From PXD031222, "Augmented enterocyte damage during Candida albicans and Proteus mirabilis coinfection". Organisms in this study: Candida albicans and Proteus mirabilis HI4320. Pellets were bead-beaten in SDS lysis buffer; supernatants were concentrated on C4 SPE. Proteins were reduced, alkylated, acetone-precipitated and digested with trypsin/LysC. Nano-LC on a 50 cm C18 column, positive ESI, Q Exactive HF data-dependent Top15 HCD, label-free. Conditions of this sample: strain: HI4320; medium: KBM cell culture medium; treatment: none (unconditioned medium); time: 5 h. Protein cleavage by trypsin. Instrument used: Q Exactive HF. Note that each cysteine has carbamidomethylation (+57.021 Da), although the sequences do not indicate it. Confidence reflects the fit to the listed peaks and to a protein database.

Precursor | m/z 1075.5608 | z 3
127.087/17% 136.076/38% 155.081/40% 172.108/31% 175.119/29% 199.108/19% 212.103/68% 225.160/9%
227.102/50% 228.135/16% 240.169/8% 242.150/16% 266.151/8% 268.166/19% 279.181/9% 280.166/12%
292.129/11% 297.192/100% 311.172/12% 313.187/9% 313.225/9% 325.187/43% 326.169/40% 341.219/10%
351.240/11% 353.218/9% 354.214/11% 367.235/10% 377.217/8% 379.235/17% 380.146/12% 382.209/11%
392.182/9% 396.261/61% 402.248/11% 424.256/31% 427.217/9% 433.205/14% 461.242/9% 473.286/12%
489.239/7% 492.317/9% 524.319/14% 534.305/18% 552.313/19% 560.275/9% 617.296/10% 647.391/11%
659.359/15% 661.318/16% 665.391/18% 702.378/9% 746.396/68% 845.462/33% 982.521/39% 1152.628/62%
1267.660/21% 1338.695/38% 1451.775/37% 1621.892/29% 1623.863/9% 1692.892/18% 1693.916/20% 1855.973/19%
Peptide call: GPGLVGAIYDTPEVYAGIIADGLHVSWANIR (0.99)
Mods: none
Molecular formula: C148H226N38O43
Monoisotopic mass: 3223.6666 Da
Error: -1.9 ppm
Intensity explained: 80%
Bonds covered: 19 of 30
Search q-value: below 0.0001
Protein's organism: Proteus mirabilis
Observed mass: 3223.661 Da
Stretches of unproven order: G1-P2, G6-A7, Y9-V14, Y15-A16, G17-I18, G22-L23, N29-I30
Peak assignments:
127.087 → a2
136.076 → Imm-Y
155.081 → b2
175.119 → y1
199.108 → TP internal
212.103 → b3
227.102 → PE internal
228.135 → NI internal
242.150 → GAI internal
268.166 → PGL internal
292.129 → YAG internal
297.192 → a4
325.187 → b4
326.169 → PEV internal
341.219 → LVGA internal
367.235 → PGLV internal
380.146 → YDT internal
392.182 → IYD internal
396.261 → a5
402.248 → y3
424.256 → b5
427.217 → TPEV internal
473.286 → y4
524.319 → a7
534.305 → b7-H2O
552.313 → b7
560.275 → PEVYA internal
617.296 → PEVYAG internal
647.391 → b8-H2O
659.359 → y5
665.391 → b8
746.396 → y6
845.462 → y7
982.521 → y8
1152.628 → y10
1267.660 → y11
1338.695 → y12
1451.775 → y13
1621.892 → y15
1855.973 → y17